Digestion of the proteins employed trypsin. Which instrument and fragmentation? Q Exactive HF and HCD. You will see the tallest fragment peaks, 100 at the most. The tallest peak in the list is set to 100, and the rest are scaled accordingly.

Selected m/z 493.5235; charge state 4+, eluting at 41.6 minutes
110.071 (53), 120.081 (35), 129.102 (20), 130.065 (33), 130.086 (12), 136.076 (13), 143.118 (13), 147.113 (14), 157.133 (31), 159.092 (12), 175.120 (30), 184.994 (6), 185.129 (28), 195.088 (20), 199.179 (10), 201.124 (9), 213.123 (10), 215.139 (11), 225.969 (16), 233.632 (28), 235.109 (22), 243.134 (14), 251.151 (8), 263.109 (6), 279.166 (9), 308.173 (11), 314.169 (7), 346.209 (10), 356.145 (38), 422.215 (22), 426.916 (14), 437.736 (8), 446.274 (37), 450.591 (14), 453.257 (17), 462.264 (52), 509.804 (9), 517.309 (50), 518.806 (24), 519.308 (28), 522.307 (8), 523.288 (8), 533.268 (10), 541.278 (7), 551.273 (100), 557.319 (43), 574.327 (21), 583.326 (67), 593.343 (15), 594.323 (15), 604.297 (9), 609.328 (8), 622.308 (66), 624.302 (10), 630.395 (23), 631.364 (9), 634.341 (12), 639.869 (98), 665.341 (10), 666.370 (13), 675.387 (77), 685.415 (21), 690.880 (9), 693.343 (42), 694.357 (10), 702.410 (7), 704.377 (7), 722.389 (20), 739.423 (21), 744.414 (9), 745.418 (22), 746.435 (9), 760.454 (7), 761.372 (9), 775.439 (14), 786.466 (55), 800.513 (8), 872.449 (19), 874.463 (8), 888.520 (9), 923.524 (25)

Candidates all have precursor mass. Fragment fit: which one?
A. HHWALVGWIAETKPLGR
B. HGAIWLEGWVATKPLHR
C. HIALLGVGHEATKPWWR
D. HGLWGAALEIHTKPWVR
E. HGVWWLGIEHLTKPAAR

HGLWGAALEIHTKPWVR (D). Ion matches (b and y): 1 for A, 3 for B, 2 for C, 20 for D and 3 for E.

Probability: 99%
Fragment ions: b5 (551.273); y10++ (639.869); y11++ (675.387); y9++ (583.326); b6 (622.308); y6 (786.466); H immonium (110.071); y7++ (462.264); y4 (557.319); b7 (693.343); internal AL-CO (157.133); y1 (175.120); y8++ isotope (519.308); internal AL (185.129); y7 (923.524); y8++ (518.806); y13++ (739.423); y9-H2O++ (574.327); y5 (685.415); b2 (195.088); y7-H2O++ (453.257); y10+++ (426.916); y11+++ (450.591); internal LE (243.134); W immonium (159.092); internal LE-CO (215.139); b3 (308.173); y8+++ (346.209); b5-H2O (533.268); y10-NH3++ (631.364); b6-H2O (604.297); y4++ (279.166); y8-H2O++ (509.804); internal IH (251.151); internal ALE (314.169)